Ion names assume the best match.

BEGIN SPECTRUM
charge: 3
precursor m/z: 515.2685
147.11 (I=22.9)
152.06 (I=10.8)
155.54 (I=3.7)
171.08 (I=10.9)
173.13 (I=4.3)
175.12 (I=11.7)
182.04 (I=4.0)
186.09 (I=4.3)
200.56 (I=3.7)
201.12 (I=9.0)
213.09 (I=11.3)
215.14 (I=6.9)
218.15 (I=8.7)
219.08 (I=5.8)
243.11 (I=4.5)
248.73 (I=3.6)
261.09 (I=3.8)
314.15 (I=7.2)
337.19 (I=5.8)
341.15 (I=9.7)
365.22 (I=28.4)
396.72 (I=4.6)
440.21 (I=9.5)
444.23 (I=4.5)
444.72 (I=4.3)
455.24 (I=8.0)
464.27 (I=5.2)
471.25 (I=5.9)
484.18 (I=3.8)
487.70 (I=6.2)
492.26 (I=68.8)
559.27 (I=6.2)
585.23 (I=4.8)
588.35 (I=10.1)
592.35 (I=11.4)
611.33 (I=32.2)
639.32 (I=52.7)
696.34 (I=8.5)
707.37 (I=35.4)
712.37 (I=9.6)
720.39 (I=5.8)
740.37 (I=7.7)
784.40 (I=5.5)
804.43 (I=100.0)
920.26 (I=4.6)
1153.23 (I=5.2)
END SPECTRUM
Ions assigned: 804.43 [y8] | 492.26 [b4] | 639.32 [b5] | 707.37 [y7] | 611.33 [a5] | 365.22 [y3] | 147.11 [y1] | 592.35 [y6] | 213.09 [internal PD] | 341.15 [internal PDGA] | 712.37 [a6] | 440.21 [internal PDGAV] | 201.12 [y2-NH3] | 218.15 [y2] | 740.37 [b6]
First choice: RTSFFTPDGAVFAK [very high]
Modified residues: none | Molecular formula: C72H106N18O20 | Monoisotopic mass: 1542.7831 Da | Mass error: +0.4 ppm | Intensity explained: 69% | Backbone bonds with an ion: 8 of 13 | Protein: Very-long-chain 3-oxooacyl-coA reductase let-767 (let-767, Q09517) | Residues whose order the peaks leave open: R1-F4, G9-V11

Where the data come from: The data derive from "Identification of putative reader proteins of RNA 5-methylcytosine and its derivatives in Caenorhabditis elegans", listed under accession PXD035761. The sample material stems from Caenorhabditis elegans. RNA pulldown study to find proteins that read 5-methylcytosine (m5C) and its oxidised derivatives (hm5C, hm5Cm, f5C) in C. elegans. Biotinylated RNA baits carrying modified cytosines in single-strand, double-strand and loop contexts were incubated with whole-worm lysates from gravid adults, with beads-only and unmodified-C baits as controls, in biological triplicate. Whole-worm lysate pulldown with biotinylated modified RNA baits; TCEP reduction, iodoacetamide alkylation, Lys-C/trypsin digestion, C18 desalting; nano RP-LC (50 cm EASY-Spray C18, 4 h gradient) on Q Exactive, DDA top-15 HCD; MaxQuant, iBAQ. Recorded for this sample: material: whole worm lysate, RNA bait pulldown; time: gravid adult; medium: NGM plates with E. coli HB101. The digest was prepared with trypsin. Spectra from Q Exactive. Charge deconvolution was applied to those fragments whose charge was readable.